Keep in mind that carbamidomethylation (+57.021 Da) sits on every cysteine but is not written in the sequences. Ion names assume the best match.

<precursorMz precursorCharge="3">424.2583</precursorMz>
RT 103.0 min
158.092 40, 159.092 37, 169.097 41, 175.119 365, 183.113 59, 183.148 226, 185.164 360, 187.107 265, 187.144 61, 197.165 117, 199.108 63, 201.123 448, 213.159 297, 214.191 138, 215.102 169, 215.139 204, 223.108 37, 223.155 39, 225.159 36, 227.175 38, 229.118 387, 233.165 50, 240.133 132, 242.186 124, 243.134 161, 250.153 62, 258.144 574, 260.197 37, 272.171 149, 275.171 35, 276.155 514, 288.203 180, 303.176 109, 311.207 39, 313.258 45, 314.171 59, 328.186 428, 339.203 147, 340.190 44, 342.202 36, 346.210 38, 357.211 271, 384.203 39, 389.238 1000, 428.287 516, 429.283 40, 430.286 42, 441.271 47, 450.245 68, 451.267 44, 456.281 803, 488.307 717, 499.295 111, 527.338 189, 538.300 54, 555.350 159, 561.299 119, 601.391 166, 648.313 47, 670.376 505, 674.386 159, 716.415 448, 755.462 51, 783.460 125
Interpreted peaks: {"y2 +EK": 276.155, "y3 +L": 389.238, "y4 +V": 488.307, "y5 +L": 601.391, "y6 +D": 716.415, "b2 +KI": 242.186, "b3 +D": 357.211, "b4 +V": 456.281, "b5 +V": 555.350, "b6 +D": 670.376, "b7 +L": 783.460, "y2-18": 258.144, "b2-17": 225.159, "b3-18": 339.203, "b3-17": 340.190, "a2": 214.191, "a4": 428.287, "a7": 755.462, "int. LV-28": 185.164, "int. DV-28": 187.107, "int. ID-28": 201.123, "int. LV": 213.159, "int. DV": 215.102, "int. LE-28": 215.139, "int. ID": 229.118, "int. LE": 243.134, "int. DVV": 314.171, "int. IDV": 328.186, "int. VLE": 342.202, "int. DLVL": 441.271}
Rank 1: KIDVVDLVLEK, probability 99%
PTMs: none | Theoretical neutral mass: 1269.7544 Da | Share of listed intensity explained: 76% | Cleavages seen: 8 of 10 | Observed mass: 1269.753 Da | Residues the ladder does not order: K1-I2, E10-K11

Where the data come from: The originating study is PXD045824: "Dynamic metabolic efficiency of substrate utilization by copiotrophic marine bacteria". Species in the dataset: Alteromonas macleodii and Ruegeria pomeroyi DSS-3. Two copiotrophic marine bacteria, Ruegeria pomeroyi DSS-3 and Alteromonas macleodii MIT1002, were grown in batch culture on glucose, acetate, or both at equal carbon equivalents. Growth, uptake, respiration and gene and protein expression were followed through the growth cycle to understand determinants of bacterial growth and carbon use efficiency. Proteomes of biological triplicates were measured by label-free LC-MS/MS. The sample: strain: DSS-3; material: cells; medium: acetate. The digest was prepared with trypsin. The instrument used was Orbitrap Fusion.